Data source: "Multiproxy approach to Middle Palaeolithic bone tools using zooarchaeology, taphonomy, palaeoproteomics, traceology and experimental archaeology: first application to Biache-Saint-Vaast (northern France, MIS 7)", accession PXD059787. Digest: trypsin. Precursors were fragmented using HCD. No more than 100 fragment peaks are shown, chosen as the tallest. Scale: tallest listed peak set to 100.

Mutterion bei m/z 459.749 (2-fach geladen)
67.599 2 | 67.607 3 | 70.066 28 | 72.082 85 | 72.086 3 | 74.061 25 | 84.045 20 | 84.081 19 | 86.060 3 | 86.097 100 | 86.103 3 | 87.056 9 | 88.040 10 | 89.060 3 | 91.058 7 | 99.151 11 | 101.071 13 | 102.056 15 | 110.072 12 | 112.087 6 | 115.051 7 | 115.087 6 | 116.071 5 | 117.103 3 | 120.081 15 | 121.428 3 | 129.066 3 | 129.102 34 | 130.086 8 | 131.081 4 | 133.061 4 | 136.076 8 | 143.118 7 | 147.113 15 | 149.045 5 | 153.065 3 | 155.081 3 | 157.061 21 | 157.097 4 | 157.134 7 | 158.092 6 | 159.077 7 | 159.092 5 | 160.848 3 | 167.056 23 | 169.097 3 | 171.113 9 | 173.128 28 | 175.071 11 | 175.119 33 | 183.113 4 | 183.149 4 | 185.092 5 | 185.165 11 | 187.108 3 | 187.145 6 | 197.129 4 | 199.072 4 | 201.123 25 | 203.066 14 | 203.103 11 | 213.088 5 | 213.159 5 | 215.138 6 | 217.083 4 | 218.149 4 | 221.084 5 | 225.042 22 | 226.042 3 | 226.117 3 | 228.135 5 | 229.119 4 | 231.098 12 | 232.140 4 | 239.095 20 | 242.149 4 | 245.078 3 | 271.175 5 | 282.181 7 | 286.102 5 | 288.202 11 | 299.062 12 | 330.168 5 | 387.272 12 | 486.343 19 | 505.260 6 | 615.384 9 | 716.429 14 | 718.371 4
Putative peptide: SDTEVVLR
Assignment confidence: secure
Runners-up: n/a
Backbone bonds with an ion: 6 of 7
Stretches of unproven order: S1-D2
Interpreted peaks: 86.097 [imm L/I], 72.082 [imm V], 175.119 [y1], 74.061 [imm T], 84.045 [imm E-H2O], 486.343 [y4], 102.056 [imm E], 203.066 [b2], 716.429 [y6], 387.272 [y3], 175.071 [a2], 288.202 [y2], 88.040 [imm D], 615.384 [y5], 112.087 [imm R-NH3], 158.092 [y1-NH3], 330.168 [internal TEV], 271.175 [y2-NH3], 286.102 [b3-H2O]